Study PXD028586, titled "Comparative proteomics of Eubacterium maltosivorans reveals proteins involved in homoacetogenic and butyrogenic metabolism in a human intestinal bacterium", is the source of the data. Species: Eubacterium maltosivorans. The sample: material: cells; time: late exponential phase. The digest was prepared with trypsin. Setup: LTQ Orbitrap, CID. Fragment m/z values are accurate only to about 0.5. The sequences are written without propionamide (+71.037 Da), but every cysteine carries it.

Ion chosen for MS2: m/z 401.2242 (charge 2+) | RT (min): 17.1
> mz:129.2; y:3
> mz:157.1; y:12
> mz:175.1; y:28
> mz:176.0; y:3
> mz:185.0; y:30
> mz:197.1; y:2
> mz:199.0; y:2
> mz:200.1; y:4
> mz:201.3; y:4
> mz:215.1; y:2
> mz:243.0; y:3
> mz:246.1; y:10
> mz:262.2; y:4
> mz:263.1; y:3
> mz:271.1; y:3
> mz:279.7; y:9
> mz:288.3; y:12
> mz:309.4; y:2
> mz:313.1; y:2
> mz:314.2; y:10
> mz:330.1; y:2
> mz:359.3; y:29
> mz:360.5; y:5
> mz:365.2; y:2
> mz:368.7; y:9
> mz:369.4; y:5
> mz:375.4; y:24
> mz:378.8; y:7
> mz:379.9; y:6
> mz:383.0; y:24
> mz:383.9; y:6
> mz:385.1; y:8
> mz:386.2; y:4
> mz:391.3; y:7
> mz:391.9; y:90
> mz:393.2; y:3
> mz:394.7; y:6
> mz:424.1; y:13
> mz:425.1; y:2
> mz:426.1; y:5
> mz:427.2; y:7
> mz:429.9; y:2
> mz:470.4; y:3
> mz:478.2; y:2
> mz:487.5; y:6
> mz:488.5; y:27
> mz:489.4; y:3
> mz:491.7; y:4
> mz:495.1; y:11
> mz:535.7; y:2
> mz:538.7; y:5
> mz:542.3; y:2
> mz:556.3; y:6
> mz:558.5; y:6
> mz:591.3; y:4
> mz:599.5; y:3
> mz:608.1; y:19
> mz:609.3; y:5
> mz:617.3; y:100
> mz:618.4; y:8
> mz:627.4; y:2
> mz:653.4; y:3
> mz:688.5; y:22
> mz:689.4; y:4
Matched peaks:
175.1 → y1
246.1 → y2
617.3 → y5
688.5 → y6
185.0 → b2
314.2 → b3
427.2 → b4
556.3 → b5
627.4 → b6
157.1 → y1-H2O or a2
391.9 → parent-H2O²⁺
618.4 → y5 isotope
689.4 → y6 isotope
Match: IAELEAR 99%
Monoisotopic mass: 800.4392 Da; Error: -6.7 ppm; Explained intensity: 50%; Cleavages seen: 6 of 6; Source protein: Uncharacterized protein (CPZ25_005900, A0A2A5T8K4); Position in protein: 83-89; Measured neutral mass: 800.434 Da; Order not shown by the fragments: none